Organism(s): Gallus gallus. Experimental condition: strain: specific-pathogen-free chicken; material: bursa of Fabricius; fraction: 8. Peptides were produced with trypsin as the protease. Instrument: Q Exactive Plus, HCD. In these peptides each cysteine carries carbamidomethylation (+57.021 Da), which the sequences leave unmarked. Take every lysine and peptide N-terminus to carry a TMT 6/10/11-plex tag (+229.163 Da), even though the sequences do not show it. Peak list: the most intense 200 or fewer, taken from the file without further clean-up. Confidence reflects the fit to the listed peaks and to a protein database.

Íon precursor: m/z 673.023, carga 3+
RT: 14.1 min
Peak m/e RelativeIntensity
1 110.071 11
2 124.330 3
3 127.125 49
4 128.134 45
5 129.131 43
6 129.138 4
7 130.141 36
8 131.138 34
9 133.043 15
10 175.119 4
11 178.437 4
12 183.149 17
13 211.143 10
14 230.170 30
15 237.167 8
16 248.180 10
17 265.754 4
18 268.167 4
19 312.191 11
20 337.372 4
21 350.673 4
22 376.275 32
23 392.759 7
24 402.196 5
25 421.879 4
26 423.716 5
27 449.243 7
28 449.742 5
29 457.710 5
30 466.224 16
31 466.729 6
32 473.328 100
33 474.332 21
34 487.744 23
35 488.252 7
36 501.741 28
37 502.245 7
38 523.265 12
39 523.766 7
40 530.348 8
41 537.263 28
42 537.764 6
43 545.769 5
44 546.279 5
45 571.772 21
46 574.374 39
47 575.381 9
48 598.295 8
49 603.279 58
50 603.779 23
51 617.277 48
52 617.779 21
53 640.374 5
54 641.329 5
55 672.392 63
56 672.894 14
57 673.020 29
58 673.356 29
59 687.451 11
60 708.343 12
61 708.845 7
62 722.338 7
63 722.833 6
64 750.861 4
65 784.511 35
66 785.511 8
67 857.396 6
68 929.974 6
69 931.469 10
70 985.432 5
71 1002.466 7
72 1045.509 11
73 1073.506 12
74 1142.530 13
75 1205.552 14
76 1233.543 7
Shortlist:
1. RCCPAGAACPITPK (confidence 99%)
PTMs: only the fixed ones | Formula: C79[13C]8H147N23[15N]2O23S3 | Calculated monoisotopic mass: 2016.0473 Da | Explained intensity: 68% | Backbone bonds with an ion: 9 of 13 | Protein match: inositol-3-phosphate synthase (ISYNA1, A0A8V1A7J6) | Location: 514-527
Peak annotations: 127.13 tag reporter | 128.13 tag reporter | 129.13 tag reporter | 129.14 tag reporter | 130.14 tag reporter | 131.14 tag reporter | 133.04 imm. C(cam) | 183.15 internal PI-28 | 211.14 internal PI | 230.17 cleaved tag | 237.17 y2^2 | 312.19 internal PIT | 376.28 y1 | 392.76 y5^2 | 402.20 b4^2 | 457.71 b6-17^2 | 466.22 b6^2 | 466.73 b6^2 isotope | 473.33 y2 | 474.33 y2 isotope | 501.74 b7^2 | 502.25 b7^2 isotope | 537.26 b8^2 | 537.76 b8^2 isotope | 574.37 y3 | 575.38 y3 isotope | 617.28 b9^2 | 617.78 b9^2 isotope | 673.02 parent^3 | 673.36 parent^3 isotope | 687.45 y4 | 722.34 b11^2 | 722.83 b11^2 isotope | 784.51 y5 | 785.51 y5 isotope | 857.40 b5-17 | 1002.47 b7 | 1073.51 b8 | 1205.55 a9 | 1233.54 b9